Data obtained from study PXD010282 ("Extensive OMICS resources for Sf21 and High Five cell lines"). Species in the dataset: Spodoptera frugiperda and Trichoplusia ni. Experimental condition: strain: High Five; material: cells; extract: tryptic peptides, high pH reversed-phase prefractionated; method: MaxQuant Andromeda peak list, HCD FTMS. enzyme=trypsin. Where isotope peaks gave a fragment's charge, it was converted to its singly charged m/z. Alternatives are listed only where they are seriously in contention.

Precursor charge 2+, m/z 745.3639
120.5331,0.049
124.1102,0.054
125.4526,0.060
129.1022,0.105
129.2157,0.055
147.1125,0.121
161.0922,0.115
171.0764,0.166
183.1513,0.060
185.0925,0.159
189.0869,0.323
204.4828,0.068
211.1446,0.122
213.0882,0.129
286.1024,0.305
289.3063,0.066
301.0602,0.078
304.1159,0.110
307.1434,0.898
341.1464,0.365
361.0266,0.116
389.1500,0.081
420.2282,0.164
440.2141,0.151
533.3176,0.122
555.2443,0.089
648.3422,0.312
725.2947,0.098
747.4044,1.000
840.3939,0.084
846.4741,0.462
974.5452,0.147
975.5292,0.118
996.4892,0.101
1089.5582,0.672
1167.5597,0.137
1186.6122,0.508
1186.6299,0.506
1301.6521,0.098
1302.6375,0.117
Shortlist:
- TSDPDQVVDLIC[+57.0215]K (confidence 99%)
PTMs: carbamidomethylation on C12; Molecular formula: C62H104N16O24S; Calculated monoisotopic mass: 1488.7130 Da; Mass error: +0.2 ppm; Matched intensity: 76%; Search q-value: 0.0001; Protein match: RNA (guanine-9-)-methyltransferase domain-containing protein 1 (LOC113501930, A0A7E5WF67); Neutral mass: 1488.713 Da; Order not fixed by the main ion series: T1-S2
Identified fragments:
120.5331,0.049 [unknown]
124.1102,0.054 [unknown]
125.4526,0.060 [unknown]
129.1022,0.105 [y1-18]
129.2157,0.055 [unknown]
147.1125,0.121 [y1]
161.0922,0.115 [a2]
171.0764,0.166 [b2-18]
183.1513,0.060 [unknown]
185.0925,0.159 [internal DP-28]
189.0869,0.323 [b2]
204.4828,0.068 [unknown]
211.1446,0.122 [unknown]
213.0882,0.129 [internal DP]
286.1024,0.305 [b3-18]
289.3063,0.066 [unknown]
301.0602,0.078 [unknown]
304.1159,0.110 [b3]
307.1434,0.898 [y2]
341.1464,0.365 [internal PDQ]
361.0266,0.116 [unknown]
389.1500,0.081 [unknown]
420.2282,0.164 [y3]
440.2141,0.151 [internal PDQV]
533.3176,0.122 [y4]
555.2443,0.089 [unknown]
648.3422,0.312 [y5]
725.2947,0.098 [unknown]
747.4044,1.000 [y6]
840.3939,0.084 [unknown]
846.4741,0.462 [y7]
974.5452,0.147 [y8]
975.5292,0.118 [unknown]
996.4892,0.101 [unknown]
1089.5582,0.672 [y9]
1167.5597,0.137 [unknown]
1186.6122,0.508 [y10]
1186.6299,0.506 [unknown]
1301.6521,0.098 [y11]
1302.6375,0.117 [unknown]